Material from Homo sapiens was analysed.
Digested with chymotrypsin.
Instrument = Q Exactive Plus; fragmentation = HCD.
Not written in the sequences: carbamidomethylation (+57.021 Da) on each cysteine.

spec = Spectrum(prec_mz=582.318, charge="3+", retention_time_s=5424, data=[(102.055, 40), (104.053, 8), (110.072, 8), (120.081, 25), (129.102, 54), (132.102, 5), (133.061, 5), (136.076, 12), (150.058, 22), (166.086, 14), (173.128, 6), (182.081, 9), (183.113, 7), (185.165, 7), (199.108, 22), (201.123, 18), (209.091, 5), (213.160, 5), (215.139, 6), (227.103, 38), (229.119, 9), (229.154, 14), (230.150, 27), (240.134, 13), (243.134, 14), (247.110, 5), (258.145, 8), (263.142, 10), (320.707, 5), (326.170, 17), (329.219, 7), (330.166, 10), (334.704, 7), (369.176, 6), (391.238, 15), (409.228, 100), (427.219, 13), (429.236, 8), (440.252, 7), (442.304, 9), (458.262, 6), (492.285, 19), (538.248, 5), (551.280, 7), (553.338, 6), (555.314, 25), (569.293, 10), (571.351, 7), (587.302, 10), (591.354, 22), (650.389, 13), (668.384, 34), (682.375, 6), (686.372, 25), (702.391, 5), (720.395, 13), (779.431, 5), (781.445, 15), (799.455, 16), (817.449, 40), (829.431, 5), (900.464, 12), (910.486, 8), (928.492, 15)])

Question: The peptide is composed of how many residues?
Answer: It contains 15 residues.

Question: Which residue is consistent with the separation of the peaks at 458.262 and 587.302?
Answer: The residue matching the gap of 129.040 is glutamate (E), residue mass 129.043.

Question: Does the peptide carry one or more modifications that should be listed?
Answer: No, nothing to report.

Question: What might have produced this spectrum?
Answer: EKTVEVLEPEVTKLM
Probability correct: 99%
Next best: none found

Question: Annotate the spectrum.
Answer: 150.058 = y1, 263.142 = y2, 391.238 = y3, 492.285 = y4, 591.354 = y5, 720.395 = y6, 817.449 = y7, 409.228 = y7(2+), 258.145 = b2, 458.262 = b4, 587.302 = b5, 686.372 = b6, 799.455 = b7, 928.492 = b8, 702.391 = y6-H2O, 240.134 = b2-H2O, 440.252 = b4-H2O, 569.293 = b5-H2O, 781.445 = b7-H2O, 910.486 = b8-H2O, 102.055 = a1, 230.150 = a2, 173.128 = internal-TV-CO, 183.113 = internal-TV-H2O, 185.165 = internal-VL-CO, 199.108 = internal-EP-CO, 201.123 = internal-TV, 209.091 = internal-EP-H2O, 213.160 = internal-VL, 215.139 = internal-LE-CO, 227.103 = internal-EP, 229.119 = internal-VE, 243.134 = internal-LE, 326.170 = internal-PEV, 329.219 = internal-KTV, 330.166 = internal-TVE, 427.219 = internal-PEVT, 429.236 = internal-TVEV, 442.304 = internal-VTKL, 555.314 = internal-PEVTK, 104.053 = immonium M

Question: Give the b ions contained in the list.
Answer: b2, b4, b5, b6, b7 and b8.

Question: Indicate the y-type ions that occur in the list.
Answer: y1, y2, y3, y4, y5, y6 and y7.

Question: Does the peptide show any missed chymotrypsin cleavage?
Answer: It contains 2, located after L7 and L14.

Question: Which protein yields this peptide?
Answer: Cytoplasmic FMR1-interacting protein 1 (CYFIP1, Q7L576), residues 109 to 123 (shared; other genes: 1).